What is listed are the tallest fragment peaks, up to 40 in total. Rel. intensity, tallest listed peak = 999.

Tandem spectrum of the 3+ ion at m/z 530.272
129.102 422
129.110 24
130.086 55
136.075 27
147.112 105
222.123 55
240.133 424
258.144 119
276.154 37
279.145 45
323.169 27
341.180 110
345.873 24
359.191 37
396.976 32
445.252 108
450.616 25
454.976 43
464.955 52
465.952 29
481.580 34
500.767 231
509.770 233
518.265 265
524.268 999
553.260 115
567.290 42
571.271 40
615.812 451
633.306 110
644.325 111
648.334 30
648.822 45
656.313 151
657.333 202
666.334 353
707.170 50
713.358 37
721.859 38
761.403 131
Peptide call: EKTPDEKKDEIEK, probability 99%
PTMs: none; Chemical formula: C67H113N17O27; Theoretical neutral mass: 1587.7992 Da; Matched intensity: 81%; Backbone bonds with an ion: 9 of 12; From protein: Large ribosomal subunit protein uL1m (MRPL1, Q9BYD6); Residues whose order the peaks leave open: E1-K2, D9-I11
Identified fragments: y1-H2O (129.102) | y1-NH3 (130.086) | y1 (147.112) | b2-H2O (240.133) | b2 (258.144) | y2 (276.154) | b3-H2O (341.180) | b3 (359.191) | y7^2+ (445.252) | y8-H2O^2+ (500.767) | y8^2+ (509.770) | prec-H2O^3+ (524.268) | b5-H2O (553.260) | y9^2+ (567.290) | b5 (571.271) | y10^2+ (615.812) | y5 (633.306) | b11-NH3^2+ (648.822) | b11^2+ (657.333) | y11^2+ (666.334) | b12^2+ (721.859) | y6 (761.403)

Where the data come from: The sample comes from Homo sapiens. Protease used: trypsin. Fragment ions were generated by HCD.